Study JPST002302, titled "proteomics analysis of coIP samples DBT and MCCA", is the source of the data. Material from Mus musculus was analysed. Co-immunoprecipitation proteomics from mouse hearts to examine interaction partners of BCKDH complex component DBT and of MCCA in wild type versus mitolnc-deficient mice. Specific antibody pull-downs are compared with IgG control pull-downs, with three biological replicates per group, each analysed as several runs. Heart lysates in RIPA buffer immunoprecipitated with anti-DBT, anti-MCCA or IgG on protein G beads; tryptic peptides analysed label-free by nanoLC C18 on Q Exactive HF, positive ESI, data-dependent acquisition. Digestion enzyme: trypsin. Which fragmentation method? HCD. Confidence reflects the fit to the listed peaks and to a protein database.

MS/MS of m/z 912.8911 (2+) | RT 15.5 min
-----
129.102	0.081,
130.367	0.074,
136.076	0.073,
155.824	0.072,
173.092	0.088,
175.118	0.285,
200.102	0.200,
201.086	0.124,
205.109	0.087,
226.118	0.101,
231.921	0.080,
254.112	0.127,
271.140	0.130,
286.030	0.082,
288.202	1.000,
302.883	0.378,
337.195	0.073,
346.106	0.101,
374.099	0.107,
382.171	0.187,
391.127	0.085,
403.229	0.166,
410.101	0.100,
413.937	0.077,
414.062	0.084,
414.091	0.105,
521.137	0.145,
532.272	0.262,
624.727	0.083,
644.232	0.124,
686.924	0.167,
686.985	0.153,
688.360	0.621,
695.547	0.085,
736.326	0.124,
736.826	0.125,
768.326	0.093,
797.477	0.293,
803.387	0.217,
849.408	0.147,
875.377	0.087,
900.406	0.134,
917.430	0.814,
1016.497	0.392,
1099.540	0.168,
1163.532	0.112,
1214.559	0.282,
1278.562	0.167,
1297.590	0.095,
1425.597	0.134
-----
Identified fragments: 175.118 y1+ +R, 288.202 y2+ +L, 403.229 y3+ +D, 532.272 y4+ +E, 688.360 y6+ +GV, 803.387 y7+ +D, 917.430 y8+ +N, 1016.497 y9+ +V, 1163.532 y10+ +M(ox), 1278.562 y11+ +D, 1425.597 y12+ +M(ox), 201.086 b2+ +EA, 900.406 y8-NH3+, 1099.540 y10-CH4SO+, 1214.559 y11-CH4SO+, 768.326 y13-H2O++, 254.112 b3-H2O+, 382.171 b4-H2O+, 644.232 b6-H2O+, 173.092 a2+, 200.102 internal-AQ, 271.140 internal-AAQ, 391.127 internal-QM(ox)D, 410.101 internal-M(ox)DM(ox)
Candidates, best first:
1) EAAQM(ox)DM(ox)VNDGVEDLR	confident
Mods: oxidation on M5 and oxidation on M7; Elemental formula: C71H117N21O31S2; Precursor error: +0.6 ppm; Intensity explained: 66%; Bond coverage: 12 of 15; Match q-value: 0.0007; Taxon: Mus musculus; Precursor neutral mass: 1823.768 Da; Order not fixed by the main ion series: E1-A2, A3-Q4, G11-V12